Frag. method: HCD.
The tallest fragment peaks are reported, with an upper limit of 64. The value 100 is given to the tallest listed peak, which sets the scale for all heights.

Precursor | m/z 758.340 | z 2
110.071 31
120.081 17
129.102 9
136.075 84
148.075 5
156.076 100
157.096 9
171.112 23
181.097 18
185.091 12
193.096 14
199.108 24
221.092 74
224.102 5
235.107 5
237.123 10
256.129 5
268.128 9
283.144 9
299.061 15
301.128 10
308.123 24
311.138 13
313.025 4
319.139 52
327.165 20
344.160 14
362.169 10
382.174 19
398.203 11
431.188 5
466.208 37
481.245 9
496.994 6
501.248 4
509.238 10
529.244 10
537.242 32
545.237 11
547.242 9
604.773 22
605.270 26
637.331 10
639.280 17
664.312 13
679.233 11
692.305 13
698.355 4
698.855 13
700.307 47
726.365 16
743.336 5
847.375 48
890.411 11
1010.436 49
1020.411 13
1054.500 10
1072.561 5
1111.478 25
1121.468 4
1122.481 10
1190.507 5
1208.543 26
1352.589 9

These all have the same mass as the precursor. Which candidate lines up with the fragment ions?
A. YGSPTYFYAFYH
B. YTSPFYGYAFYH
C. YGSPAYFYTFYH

Answer: A (YGSPTYFYAFYH). Count of matched b and y ions: 13 for A, 6 for B and 10 for C.

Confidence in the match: 90%
Fragment assignments: [(110.071, "Imm-H"), (120.081, "Imm-F"), (136.075, "Imm-Y"), (156.076, "y_1"), (157.096, "SP-28 internal"), (171.112, "PT-28 internal"), (181.097, "PT-18 internal"), (185.091, "SP internal"), (193.096, "a_2"), (199.108, "PT internal"), (221.092, "b_2"), (235.107, "YA internal"), (283.144, "YF-28 internal"), (301.128, "y_2-18"), (308.123, "b_3"), (311.138, "YF internal"), (319.139, "y_2"), (344.160, "PTY-18 internal"), (362.169, "PTY internal"), (382.174, "FYA internal"), (466.208, "y_3"), (509.238, "PTYF internal"), (529.244, "FYAF internal"), (537.242, "y_4"), (545.237, "YFYA internal"), (547.242, "y_8-18^2+"), (604.773, "y_9^2+"), (605.270, "y_9^2+ isotope"), (639.280, "y_10-18^2+"), (700.307, "y_5"), (743.336, "PTYFYA internal"), (847.375, "y_6"), (1010.436, "y_7"), (1111.478, "y_8"), (1208.543, "y_9"), (1352.589, "y_11")]